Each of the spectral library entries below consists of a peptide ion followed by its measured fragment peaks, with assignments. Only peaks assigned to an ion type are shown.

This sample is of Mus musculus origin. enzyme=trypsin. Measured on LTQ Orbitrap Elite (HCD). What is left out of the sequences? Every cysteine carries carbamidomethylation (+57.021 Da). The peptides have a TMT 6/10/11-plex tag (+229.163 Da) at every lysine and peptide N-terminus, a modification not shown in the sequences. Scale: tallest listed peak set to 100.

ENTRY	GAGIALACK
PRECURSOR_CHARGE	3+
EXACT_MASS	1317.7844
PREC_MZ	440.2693
ProductMz	RelativeIntensity	assignment
230.170	100	tag ion
358.227	11	b2
376.276	69	y1
415.251	66	b3
500.340	47	a4
528.335	93	b4
536.307	48	y2
571.377	15	a5
599.372	85	b5
607.343	37	y3
712.454	8	b6
Estimated confidence: high, 99%

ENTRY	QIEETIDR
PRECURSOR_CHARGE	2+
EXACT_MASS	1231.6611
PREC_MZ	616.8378
ProductMz	RelativeIntensity	assignment
112.087	4	imm. R-NH3
158.093	16	y1-NH3
175.119	100	y1
230.170	46	tag ion
273.120	15	y2-NH3
290.144	7	y2
330.234	18	a1
358.228	46	b1
471.311	13	b2
504.275	14	y4
600.355	17	b3
633.326	15	y5
729.395	24	b4
812.442	12	b5-H2O
830.450	21	b5
875.449	17	y7
Estimated confidence: high, 99%

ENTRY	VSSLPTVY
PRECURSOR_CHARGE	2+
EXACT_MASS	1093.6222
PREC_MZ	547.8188
ProductMz	RelativeIntensity	assignment
136.076	15	imm. Y
171.113	8	internal PT-CO
181.097	24	internal PT-H2O
182.081	17	y1
199.108	6	internal PT
230.170	55	tag ion
281.151	6	y2
301.245	9	a1
329.239	19	b1
416.271	17	b2
485.293	18	b3-H2O
503.303	77	b3
588.392	35	a4
598.377	18	b4-H2O
616.387	100	b4
713.439	8	b5
786.492	9	a6
796.477	39	b6-H2O
814.487	18	b6
Estimated confidence: high, 99%

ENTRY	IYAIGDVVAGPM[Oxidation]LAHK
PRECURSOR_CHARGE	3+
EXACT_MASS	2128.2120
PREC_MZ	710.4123
ProductMz	RelativeIntensity	assignment
110.072	16	imm. H
136.076	7	imm. Y
155.081	5	internal GP
226.118	5	internal AGP
230.170	71	tag ion
245.095	9	internal PM[Oxidation]
257.171	16	y2++
286.140	5	internal IGD
292.690	7	y3++
315.260	17	a1
343.254	29	b1
349.232	6	y4++
373.154	4	internal AGPM[Oxidation]
376.276	66	y1
506.317	22	b2
513.335	56	y2
577.356	51	b3
584.372	37	y3
690.440	18	b4
697.461	13	y4
747.464	9	b5
780.491	7	y5-CH4SO
862.489	100	b6
877.546	10	y6-CH4SO
961.557	32	b7
1005.606	5	y8-CH4SO
1006.608	6	y8-CH4SO M+1
1060.624	12	b8
1188.677	5	b10
Estimated confidence: fairly high, 90%
Competing matches: IYAIGDVVAGP[Oxidation]MLAHK, very low, 5%